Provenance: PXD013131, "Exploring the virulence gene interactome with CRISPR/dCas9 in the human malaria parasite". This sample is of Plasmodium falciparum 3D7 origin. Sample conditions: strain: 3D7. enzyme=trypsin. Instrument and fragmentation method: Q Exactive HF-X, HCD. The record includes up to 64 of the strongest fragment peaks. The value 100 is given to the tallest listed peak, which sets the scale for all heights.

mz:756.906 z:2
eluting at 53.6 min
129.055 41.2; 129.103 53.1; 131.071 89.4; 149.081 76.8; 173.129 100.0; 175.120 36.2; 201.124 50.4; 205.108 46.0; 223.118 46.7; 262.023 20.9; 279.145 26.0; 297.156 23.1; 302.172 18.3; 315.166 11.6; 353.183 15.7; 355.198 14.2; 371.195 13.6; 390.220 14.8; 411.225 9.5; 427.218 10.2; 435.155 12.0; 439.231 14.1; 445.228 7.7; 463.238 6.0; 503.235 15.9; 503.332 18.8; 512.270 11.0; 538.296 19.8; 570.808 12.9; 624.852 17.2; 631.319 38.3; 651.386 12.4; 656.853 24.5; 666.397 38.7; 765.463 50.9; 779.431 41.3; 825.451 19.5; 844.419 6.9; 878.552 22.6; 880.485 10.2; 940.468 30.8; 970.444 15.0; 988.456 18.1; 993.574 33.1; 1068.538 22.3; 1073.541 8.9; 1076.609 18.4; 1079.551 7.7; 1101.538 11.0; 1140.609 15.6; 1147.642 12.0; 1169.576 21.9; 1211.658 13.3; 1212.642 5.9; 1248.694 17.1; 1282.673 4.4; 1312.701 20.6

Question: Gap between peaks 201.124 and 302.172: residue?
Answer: Measured gap 101.048 versus residue mass 101.048: a match to threonine (T).

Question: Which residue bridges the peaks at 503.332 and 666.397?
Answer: The gap amounts to 163.065; the matching residue is tyrosine (Y) at residue mass 163.063.

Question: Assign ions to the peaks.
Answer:
ion	m/z
y_1 +R	175.120
y_4 +SLK	503.332
y_5 +Y	666.397
y_6 +V	765.463
y_7 +I	878.552
y_8 +D	993.574
y_9 +M(ox)	1140.609
y_9^2+	570.808
y_10 +A	1211.658
y_11 +T	1312.701
y_11^2+	656.853
b_2 +TV	201.124
b_3 +T	302.172
y_9-64	1076.609
y_11-64	1248.694
y_11-64^2+	624.852
b_4-18	355.198
a_2	173.129
internal-TAM(ox)D	435.155

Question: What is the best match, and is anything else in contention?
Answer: TVTAM(ox)DIVYSLKR
P(correct): 99%

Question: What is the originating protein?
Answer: Histone H4 (PF3D7_1105000, Q8IIV2), residues 81 to 93.

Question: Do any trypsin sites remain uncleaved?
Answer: 1 missed, following K12.

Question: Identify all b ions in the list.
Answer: b2 and b3.

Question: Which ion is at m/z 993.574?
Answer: m/z 993.574 is due to y_8, that is, the last 8 residues (DIVYSLKR), charge 1+.